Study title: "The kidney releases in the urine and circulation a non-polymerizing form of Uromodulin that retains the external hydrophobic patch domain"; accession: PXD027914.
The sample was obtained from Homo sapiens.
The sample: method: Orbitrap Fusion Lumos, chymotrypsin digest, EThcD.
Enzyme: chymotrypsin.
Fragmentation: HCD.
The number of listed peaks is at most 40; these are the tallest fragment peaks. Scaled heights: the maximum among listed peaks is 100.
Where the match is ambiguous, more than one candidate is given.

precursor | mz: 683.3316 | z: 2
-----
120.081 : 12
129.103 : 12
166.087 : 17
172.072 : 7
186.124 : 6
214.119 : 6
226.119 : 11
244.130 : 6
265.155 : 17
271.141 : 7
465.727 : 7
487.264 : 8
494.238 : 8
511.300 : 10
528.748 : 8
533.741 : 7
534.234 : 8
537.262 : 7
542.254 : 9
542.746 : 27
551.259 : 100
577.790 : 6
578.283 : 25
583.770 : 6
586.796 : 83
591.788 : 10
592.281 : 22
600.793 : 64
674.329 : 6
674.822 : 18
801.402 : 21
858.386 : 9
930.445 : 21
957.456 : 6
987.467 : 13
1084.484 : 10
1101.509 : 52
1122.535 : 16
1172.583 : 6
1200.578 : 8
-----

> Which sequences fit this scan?
DKSRWQEGNVF
Assignment confidence: 99%

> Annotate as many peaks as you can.
120.081 immonium F | 166.087 y1 | 172.072 internal-GN | 186.124 internal-NV-CO | 214.119 internal-NV | 226.119 b2-H2O | 244.130 b2 | 265.155 y2 | 271.141 internal-GNV | 465.727 b7^2 | 487.264 b4 | 494.238 b8^2 | 542.254 b9-H2O^2 | 542.746 b9-NH3^2 | 551.259 b9^2 | 591.788 b10-H2O^2 | 592.281 b10-NH3^2 | 600.793 b10^2 | 674.329 precursor-H2O^2 | 674.822 precursor-NH3^2 | 801.402 b6 | 930.445 b7 | 987.467 b8 | 1084.484 b9-NH3 | 1101.509 b9 | 1122.535 y9 | 1172.583 a10 | 1200.578 b10

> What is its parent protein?
Immunoglobulin heavy constant gamma 4 (IGHG4, P01861), residues 293 to 303.

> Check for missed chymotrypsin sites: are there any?
The chain stayed uncut after W5, which makes 1.

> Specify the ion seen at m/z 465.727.
m/z 465.727, ion b7^2, the first 7 residues (DKSRWQE), charge 2+.

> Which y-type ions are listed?
y1, y2 and y9.